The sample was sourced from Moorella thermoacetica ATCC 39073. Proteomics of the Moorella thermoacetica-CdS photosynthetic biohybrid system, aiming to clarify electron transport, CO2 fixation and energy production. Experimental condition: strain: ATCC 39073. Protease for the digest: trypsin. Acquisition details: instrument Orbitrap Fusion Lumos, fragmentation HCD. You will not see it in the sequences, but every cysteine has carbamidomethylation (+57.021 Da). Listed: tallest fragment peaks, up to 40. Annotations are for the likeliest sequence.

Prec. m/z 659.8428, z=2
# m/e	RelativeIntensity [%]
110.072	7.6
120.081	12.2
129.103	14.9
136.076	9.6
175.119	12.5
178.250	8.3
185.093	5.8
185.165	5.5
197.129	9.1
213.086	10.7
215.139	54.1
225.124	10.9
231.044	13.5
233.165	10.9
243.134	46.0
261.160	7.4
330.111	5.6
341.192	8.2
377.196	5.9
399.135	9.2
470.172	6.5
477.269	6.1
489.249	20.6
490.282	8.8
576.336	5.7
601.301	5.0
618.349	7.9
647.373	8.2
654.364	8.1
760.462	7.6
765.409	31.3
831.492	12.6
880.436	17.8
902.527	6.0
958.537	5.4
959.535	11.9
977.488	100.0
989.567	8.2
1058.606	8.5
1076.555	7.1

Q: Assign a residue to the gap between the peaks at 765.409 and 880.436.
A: The spacing of 115.027 matches aspartate (D), whose residue mass is 115.027.

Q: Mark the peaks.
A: 977.488 is y8+, 215.139 is a2+, 243.134 is b2+, 765.409 is y6+, 489.249 is y8++, 880.436 is y7+, 175.119 is y1+, 120.081 is F immonium, 225.124 is b2-H2O+, 213.086 is int. PD, 197.129 is int. VP, 490.282 is y4+, 1076.555 is y9+, 377.196 is y3+, 185.093 is int. PD-CO, 601.301 is int. PDFQL

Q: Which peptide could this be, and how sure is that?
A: ELVPDFQLMAR
Certainty: almost certain, 99%

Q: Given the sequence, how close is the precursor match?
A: theoretical_mz=659.8448; error=-3.1 ppm.

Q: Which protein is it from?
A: Ribonuclease R (rnr, Q2RLT1), residues 384 to 394 (shared; other genes: 1).

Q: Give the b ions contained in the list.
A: b2.

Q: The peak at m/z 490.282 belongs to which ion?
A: Assignment for m/z 490.282: y4+, i.e. the last 4 residues (LMAR), charge 1+.